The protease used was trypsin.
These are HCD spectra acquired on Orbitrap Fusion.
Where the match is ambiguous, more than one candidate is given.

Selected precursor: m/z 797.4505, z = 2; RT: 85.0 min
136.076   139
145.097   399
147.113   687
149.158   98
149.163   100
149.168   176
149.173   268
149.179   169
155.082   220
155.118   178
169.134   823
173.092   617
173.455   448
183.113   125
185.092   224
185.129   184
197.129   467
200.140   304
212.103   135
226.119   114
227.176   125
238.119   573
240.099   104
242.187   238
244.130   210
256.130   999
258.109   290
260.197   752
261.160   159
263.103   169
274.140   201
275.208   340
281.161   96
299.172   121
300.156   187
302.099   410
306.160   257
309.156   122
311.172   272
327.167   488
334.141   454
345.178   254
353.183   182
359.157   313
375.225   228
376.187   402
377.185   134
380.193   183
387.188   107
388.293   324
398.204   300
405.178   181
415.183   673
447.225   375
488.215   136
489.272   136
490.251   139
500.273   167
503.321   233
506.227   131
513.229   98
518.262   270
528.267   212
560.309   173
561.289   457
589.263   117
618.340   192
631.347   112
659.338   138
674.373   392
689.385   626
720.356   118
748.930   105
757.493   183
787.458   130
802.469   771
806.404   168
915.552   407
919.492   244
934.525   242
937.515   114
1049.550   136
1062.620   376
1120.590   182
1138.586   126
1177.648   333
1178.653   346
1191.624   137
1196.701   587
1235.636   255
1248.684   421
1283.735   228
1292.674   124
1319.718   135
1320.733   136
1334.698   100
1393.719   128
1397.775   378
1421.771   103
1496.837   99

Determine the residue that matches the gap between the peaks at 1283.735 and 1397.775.
Between the peaks lies a gap of 114.040, matching asparagine (N), for which the residue mass is 114.043.

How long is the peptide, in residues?
The peptide is 14 residues long.

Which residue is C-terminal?
Lysine, K.

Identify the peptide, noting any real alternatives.
PVNSPNIDRIEVLK, 99%

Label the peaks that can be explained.
147.113 (y1); 169.134 (a2); 197.129 (b2); 242.187 (y2-H2O); 260.197 (y2); 311.172 (b3); 380.193 (b4-H2O); 398.204 (b4); 659.338 (b12-NH3^2); 748.930 (y13^2); 757.493 (y6); 1196.701 (y10); 1235.636 (b11); 1283.735 (y11); 1334.698 (b12); 1397.775 (y12); 1496.837 (y13)